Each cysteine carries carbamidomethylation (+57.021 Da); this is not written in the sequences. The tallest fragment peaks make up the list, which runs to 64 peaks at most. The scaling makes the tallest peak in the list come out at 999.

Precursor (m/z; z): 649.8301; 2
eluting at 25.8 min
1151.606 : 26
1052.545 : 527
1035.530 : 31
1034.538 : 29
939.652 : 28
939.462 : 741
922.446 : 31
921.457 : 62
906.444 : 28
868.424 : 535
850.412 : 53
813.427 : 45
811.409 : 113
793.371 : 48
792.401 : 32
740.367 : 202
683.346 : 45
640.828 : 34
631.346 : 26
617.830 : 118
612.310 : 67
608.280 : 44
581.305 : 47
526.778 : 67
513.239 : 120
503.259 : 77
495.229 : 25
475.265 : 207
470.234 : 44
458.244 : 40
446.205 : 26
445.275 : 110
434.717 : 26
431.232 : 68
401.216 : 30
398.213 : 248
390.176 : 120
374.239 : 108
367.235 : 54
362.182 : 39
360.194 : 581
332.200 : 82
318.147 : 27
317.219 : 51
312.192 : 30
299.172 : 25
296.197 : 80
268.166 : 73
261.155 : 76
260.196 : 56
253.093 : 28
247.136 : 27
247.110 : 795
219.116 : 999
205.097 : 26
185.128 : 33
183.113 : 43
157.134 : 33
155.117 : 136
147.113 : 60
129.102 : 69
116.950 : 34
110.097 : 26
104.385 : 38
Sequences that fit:
1) M[+15.9949]VIAGAGAVDHNK, probability 0.99
Formula: C54H91N17O18S | Calculated mass: 1297.6449 Da | Precursor error: +0.6 ppm | Share of listed intensity explained: 79% | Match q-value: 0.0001 | From protein: mitochondrial processing peptidase (AXG93_3873s1270, A0A176VI01) | Precursor neutral mass: 1297.646 Da | Residues whose order the peaks leave open: none
Matched peaks: 129.10 y1-H2O, 147.11 y1, 157.13 internal IA-CO, 183.11 b2-CH4SO, 185.13 internal IA, 219.12 a2, 247.11 b2, 253.09 internal DH, 261.16 y2, 296.20 b3-CH4SO, 299.17 internal AGAV, 332.20 a3, 360.19 b3, 367.24 b4-CH4SO, 398.21 y3, 431.23 b4, 434.72 y9^2+, 470.23 y10^2+, 495.23 y4-H2O, 513.24 y4, 526.78 y11^2+, 612.31 y5, 617.83 precursor-CH4SO^2+, 640.83 precursor-H2O^2+, 683.35 y6, 740.37 y7, 811.41 y8, 850.41 y9-H2O, 868.42 y9, 921.46 y10-H2O, 939.46 y10, 1034.54 y11-H2O, 1052.55 y11, 1151.61 y12

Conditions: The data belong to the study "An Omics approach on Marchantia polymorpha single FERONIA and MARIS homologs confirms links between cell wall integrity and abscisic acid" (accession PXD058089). Sample from Marchantia polymorpha. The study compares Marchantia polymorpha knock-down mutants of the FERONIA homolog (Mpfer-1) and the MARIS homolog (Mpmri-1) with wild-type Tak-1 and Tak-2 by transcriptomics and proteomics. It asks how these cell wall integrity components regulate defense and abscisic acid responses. Sample details: run type: fraction series; material: thallus with rhizoids; pooled conditions: Tak-1, Tak-2, Mpfer-1, Mpmri-1; extract: strong cation exchange fractionation; fraction: SCX fraction 6. Proteins were cut into peptides with trypsin. Mass spectrometer: Q Exactive Plus. Fragmentation method: HCD.